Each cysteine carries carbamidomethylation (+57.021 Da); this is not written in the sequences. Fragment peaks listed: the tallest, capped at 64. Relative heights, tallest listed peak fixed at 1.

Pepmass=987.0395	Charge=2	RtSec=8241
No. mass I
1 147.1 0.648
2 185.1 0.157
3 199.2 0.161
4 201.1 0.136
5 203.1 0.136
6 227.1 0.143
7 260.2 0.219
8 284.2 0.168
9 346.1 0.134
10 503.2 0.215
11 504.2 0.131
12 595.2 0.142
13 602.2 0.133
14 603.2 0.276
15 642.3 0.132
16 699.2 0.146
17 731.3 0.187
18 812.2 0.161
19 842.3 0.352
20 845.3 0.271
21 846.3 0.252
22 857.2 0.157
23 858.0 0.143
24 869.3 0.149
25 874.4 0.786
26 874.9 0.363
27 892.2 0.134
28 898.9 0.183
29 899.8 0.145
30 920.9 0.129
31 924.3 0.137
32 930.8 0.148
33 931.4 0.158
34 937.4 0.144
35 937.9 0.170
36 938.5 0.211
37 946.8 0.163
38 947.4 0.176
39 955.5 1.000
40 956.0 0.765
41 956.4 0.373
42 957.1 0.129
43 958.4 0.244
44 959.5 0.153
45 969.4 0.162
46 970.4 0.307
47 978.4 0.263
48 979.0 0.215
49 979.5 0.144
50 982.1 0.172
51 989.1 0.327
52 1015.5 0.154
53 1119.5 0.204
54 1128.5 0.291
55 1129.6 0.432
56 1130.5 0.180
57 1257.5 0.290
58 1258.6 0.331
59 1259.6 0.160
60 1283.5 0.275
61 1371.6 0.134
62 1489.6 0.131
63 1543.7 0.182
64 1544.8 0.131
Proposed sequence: LLGM(ox)GDIEGLIDKVNELK (confidence 99%)
Modifications: oxidation on M4; Formula: C86H149N21O29S; Monoisotopic mass: 1972.0551 Da; Precursor error: +4.7 ppm; Cleavages seen: 9 of 17; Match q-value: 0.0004
Annotation:
147.1 y1 +K
260.2 y2 +L
503.2 y4 +NE
602.2 y5 +V
958.4 y8 +IDK
1257.5 y11 +EGL
227.1 b2 +LL
284.2 b3 +G
603.2 b6 +M(ox)GD
1015.5 b10
1371.6 b13 +IDK
199.2 a2
845.3 b8 or y7
874.4 y16++ or a9
1128.5 b11 or y10
959.5 y8 iso1

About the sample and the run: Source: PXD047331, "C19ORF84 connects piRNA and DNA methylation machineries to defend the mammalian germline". Organism: Mus musculus. The study examines how the piRNA pathway directs DNA methylation of young transposons in the male mouse germline, identifying C19ORF84 as a partner of SPOCD1 that links it to the de novo methylation machinery. Immunoprecipitation-mass spectrometry of tagged germline proteins was used to define interactors; this run is an HA-tagged DNMT3L pull-down. Protease for the digest: trypsin. MS/MS on Orbitrap Fusion Lumos, fragmentation by HCD. Fragments were measured at unit resolution, so match them within 0.5 m/z.